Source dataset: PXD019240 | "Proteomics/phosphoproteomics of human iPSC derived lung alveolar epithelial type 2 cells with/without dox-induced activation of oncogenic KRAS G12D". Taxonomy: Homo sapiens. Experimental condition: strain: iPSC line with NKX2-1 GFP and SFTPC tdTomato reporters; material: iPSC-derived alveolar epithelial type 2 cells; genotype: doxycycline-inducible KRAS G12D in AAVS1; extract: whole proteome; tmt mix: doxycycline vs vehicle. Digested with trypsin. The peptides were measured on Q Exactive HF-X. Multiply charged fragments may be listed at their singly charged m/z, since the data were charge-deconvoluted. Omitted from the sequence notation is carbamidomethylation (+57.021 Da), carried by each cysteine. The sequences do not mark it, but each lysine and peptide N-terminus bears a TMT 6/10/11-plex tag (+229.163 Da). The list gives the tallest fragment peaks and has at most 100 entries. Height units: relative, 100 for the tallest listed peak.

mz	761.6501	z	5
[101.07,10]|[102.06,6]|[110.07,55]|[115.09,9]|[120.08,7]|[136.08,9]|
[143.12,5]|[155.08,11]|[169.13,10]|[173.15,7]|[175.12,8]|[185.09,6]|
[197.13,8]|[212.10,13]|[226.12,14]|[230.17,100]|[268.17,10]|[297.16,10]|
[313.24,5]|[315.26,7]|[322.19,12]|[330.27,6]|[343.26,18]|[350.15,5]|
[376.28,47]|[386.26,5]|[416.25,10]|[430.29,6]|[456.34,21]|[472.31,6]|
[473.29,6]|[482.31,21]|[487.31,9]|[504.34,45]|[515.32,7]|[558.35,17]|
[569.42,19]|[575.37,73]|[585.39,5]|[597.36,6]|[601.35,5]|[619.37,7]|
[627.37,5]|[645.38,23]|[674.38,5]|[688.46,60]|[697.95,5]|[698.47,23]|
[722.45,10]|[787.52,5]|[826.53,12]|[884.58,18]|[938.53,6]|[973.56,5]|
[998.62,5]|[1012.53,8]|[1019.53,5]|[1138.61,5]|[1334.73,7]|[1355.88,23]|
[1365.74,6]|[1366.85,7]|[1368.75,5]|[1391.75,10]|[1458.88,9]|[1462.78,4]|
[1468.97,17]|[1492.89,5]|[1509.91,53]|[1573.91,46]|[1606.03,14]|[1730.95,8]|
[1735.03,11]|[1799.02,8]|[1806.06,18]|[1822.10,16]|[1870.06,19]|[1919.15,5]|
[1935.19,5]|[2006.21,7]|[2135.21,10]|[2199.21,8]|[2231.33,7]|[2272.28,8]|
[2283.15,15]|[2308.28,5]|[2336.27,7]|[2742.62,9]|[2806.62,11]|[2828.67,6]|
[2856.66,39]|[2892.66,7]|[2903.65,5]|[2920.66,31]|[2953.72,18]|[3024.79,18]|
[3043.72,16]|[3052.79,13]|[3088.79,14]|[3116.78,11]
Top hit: LILEQM(ox)QKDPQALSEHLKNPVIAQK
Confidence in the match: firm
Competing matches: none
Molecular formula: C159[13C]16H295N39[15N]4O47S
Calculated mass: 3803.2154 Da
Matched intensity: 77%
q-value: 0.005
Protein: Stress-induced-phosphoprotein 1 (STIP1, P31948)
Measured neutral mass: 3803.214 Da
Order not fixed by the main ion series: Q7-K8, P10-Q11, S14-E15
Fragment ions:
101.07: immonium Q
102.06: immonium E
110.07: immonium H
169.13: internal PV-CO
197.13: internal PV
212.10: internal NP
226.12: internal PQ
230.17: intact tag
297.16: internal PQA
315.26: a1
343.26: b1
376.28: y1
456.34: b2
472.31: internal KN
473.29: internal KD
487.31: y2-NH3
504.34: y2
558.35: y3-NH3
569.42: b3
575.37: y3
585.39: internal LKN
601.35: internal QKD
688.46: y4
698.47: b4
722.45: internal HLKN
787.52: y5
826.53: b5
884.58: y6
973.56: b6
998.62: y7
1355.88: y8
1458.88: b8
1468.97: y9
1509.91: b9-CH4SO
1573.91: b9
1606.03: y10
1735.03: b11-CH4SO
1799.02: b11
1806.06: b12-CH4SO
1822.10: y12
1870.06: b12
1919.15: b13-CH4SO
1935.19: y13
2006.21: y14
2135.21: b15-CH4SO
2199.21: b15
2231.33: y16
2272.28: b16-CH4SO
2308.28: a16
2336.27: b16
2742.62: b18-CH4SO
2806.62: b18
2856.66: b19-CH4SO
2892.66: a19
2903.65: b19-NH3
2920.66: b19
2953.72: b20-CH4SO
3052.79: b21-CH4SO
3088.79: y21-H2O
3116.78: b21